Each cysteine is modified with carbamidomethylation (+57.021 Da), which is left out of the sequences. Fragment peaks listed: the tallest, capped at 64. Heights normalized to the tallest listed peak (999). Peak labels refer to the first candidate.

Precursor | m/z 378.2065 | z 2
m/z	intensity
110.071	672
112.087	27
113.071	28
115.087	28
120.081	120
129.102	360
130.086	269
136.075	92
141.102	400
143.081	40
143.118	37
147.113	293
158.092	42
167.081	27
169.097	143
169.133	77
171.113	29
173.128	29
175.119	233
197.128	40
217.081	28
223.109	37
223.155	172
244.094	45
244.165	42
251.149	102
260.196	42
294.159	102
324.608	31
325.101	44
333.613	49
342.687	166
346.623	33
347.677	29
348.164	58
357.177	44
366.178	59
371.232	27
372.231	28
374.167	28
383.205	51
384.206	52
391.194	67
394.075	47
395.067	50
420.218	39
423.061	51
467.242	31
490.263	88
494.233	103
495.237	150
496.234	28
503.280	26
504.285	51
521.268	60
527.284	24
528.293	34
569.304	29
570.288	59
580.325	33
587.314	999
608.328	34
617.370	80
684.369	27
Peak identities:
175.119	y1
391.194	y3
490.263	y4
587.314	y5
294.159	y5++
684.369	y6
342.687	y6++
169.097	b2
158.092	y1-NH3
374.167	y3-NH3
569.304	y5-H2O
570.288	y5-NH3
141.102	a2
112.087	imm. R-NH3
Ranking:
#1 APPVSER (confidence 99%)
Modifications: none
Monoisotopic mass: 754.3974 Da
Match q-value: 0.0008

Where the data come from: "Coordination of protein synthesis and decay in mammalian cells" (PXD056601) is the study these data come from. The origin of the sample is Mus musculus. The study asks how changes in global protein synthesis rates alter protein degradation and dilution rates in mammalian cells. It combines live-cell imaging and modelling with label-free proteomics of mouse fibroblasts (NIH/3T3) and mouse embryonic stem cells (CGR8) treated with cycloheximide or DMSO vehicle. Digest: trypsin. Spectra were acquired by HCD fragmentation; the instrument was Orbitrap Exploris 480.